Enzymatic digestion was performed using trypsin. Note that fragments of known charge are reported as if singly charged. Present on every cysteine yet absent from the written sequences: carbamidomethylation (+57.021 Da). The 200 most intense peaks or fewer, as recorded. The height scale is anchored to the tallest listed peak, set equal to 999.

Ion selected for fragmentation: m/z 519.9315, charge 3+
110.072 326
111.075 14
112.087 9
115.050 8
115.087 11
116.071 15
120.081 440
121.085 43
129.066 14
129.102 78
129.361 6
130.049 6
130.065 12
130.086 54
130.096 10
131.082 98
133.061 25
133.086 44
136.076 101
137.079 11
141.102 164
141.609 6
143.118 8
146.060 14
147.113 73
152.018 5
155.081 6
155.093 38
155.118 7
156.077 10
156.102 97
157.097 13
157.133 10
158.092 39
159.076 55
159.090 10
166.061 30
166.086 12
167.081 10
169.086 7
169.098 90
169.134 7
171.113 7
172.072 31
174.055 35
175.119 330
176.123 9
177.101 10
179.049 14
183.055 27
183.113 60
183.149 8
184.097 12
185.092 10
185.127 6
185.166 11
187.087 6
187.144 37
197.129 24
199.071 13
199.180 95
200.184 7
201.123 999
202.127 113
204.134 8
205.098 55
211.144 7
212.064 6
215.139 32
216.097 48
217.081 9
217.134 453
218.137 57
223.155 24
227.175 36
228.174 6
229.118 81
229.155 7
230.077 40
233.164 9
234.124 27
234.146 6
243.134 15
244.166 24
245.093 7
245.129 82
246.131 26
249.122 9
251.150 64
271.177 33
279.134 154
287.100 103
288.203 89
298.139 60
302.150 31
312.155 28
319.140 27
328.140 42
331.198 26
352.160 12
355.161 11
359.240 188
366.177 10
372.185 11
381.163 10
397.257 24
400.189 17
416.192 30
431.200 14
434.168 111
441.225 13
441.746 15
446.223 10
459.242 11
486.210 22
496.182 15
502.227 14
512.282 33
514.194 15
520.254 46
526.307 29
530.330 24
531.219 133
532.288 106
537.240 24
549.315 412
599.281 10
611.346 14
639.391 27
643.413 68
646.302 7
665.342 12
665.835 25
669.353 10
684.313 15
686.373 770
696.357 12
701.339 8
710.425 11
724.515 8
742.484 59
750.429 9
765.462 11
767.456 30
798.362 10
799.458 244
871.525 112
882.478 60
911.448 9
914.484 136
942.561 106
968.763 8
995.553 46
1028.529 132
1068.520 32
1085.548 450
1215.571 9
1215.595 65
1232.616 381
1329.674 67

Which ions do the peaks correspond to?
110.07 H immonium
111.08 H immonium iso1
112.09 R-17 immonium
120.08 F immonium
121.09 F immonium iso1
157.13 int AL-28
158.09 y1-17
159.09 W immonium
172.07 int GN
175.12 y1
176.12 y1 iso1
177.10 int FG-28
183.15 int IP-28
185.13 int AL
201.12 a2
202.13 a2 iso1
205.10 int FG
211.14 int IP
217.13 int PF-28
218.14 int PF-28 iso1
223.16 int IH-28
229.12 b2
230.08 int ND
245.13 int PF
246.13 int PF iso1
251.15 int IH
271.18 y2-17
287.10 int GND
288.20 y2
302.15 int PFG
319.14 int FGN
328.14 int HW(kyn)
359.24 y3
366.18 int DIH
416.19 int PFGN
434.17 int FGND
441.23 int IHW(kyn)
531.22 int PFGND
532.29 y4-17
549.32 y4
665.34 y11^2
669.35 y5-17
686.37 y5
799.46 y6
914.48 y7
1028.53 y8
1068.52 y9-17
1085.55 y9
1215.60 y10-17
1232.62 y10
1329.67 y11

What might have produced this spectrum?
- DIPFGNDIHW(kyn)ALR	0.90

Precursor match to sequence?
Using the theoretical m/z of 519.9318, one obtains an error of -0.6 ppm.

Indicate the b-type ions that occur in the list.
b2.